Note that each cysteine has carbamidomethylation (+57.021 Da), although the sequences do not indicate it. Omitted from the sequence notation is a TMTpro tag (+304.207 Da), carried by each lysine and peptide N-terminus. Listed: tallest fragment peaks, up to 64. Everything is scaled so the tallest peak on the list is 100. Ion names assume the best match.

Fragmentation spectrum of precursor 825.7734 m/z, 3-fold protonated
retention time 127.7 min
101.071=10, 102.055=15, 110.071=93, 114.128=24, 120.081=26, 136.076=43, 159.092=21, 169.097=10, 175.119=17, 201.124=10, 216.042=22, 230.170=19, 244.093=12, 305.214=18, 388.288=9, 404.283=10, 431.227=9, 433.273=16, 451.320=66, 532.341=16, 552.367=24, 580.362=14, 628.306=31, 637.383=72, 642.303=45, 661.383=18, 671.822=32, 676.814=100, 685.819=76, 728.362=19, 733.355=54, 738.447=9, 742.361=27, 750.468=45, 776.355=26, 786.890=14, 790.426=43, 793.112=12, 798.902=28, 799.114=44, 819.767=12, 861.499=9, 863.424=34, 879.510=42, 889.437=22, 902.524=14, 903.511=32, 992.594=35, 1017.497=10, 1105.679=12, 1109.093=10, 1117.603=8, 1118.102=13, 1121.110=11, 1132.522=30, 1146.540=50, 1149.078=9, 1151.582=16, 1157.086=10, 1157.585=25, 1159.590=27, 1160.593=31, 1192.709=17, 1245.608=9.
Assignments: y1 +K 451.320 | y2 +E 580.362 | y3 +G 637.383 | y4 +L 750.468 | y5 +E 879.510 | y6 +L 992.594 | y7 +L 1105.679 | y8 +S 1192.709 | b1 +Q 433.273 | b2 +V 532.341 | b3 +E 661.383 | b4 +E 790.426 | b5 +L 903.511 | b6 +Y[+79.9663] 1146.540 | b7(2+) +H 642.303 | b8(2+) +S 685.819 | b9(2+) +L 742.361 | b10(2+) +L 798.902 | b11(2+) +E 863.424 | y5-H2O 861.499 | b8-H2O(2+) 676.814 | b9-H2O(2+) 733.355 | precursor-H3PO4(3+) 793.112 | precursor-H2O(3+) 819.767 | int. SL 201.124 | imm. Q 101.071 | imm. E 102.055 | imm. H 110.071 | imm. Y 136.076 | imm. Y(ph) 216.042 | intact tag 305.214
Suggested sequence: QVEELY[+79.9663]HSLLELGEK
Est. probability: 99%
Matched intensity: 64%
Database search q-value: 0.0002
Protein match: Spectrin alpha chain, non-erythrocytic 1 (SPTAN1, Q13813)
Location: 1068-1082
Order taken from the database: none

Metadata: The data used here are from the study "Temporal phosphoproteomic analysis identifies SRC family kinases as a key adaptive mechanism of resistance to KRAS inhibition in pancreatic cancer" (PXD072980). The material is from Homo sapiens. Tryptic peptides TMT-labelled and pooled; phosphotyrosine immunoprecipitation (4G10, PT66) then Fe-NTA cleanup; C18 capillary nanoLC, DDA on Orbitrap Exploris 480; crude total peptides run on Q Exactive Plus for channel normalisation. The sample: strain: Panc 04.03; material: pancreatic cancer cells. Digestion: trypsin. The mass spectrometer used was Orbitrap Exploris 480, with HCD as the fragmentation method.